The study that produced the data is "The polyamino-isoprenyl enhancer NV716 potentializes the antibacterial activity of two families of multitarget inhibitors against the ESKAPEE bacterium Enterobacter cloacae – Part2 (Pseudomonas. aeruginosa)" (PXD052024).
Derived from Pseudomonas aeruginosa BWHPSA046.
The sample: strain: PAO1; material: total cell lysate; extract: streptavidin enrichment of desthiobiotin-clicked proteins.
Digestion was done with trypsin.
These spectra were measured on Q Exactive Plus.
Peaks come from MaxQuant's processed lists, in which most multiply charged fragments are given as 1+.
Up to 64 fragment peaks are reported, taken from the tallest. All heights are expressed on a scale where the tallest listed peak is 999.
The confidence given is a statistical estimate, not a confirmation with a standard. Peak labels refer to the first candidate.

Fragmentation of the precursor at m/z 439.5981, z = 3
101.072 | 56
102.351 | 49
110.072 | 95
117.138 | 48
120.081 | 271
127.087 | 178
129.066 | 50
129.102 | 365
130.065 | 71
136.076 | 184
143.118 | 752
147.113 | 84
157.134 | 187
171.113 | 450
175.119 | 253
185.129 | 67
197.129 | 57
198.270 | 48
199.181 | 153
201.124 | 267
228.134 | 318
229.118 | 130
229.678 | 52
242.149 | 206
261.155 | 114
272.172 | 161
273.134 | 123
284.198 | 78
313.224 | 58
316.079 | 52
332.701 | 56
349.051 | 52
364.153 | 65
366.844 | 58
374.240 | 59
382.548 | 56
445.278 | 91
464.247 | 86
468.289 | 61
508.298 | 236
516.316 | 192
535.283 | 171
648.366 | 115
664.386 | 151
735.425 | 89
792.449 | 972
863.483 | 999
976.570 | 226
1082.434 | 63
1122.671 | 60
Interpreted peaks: 101.072 int AG-CO, 110.072 H immonium, 129.066 int AG, 143.118 a2, 157.134 int LA-CO, 171.113 b2, 175.119 y1, 185.129 int LA, 197.129 int VP, 228.134 b3, 242.149 int AGL, 272.172 y2, 284.198 int GLL, 332.701 y6 2+, 508.298 y4, 664.386 y6, 735.425 y7, 792.449 y8, 863.483 y9, 976.570 y10
Sequence: VAGLLAGAGVHVPR
Confidence in the match: high, 99%
Other contenders: none close
Bond coverage: 10 of 13 | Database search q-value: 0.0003 | Precursor neutral mass: 1315.772 Da | Order taken from the database: V1-A2, G9-V10, H11-V12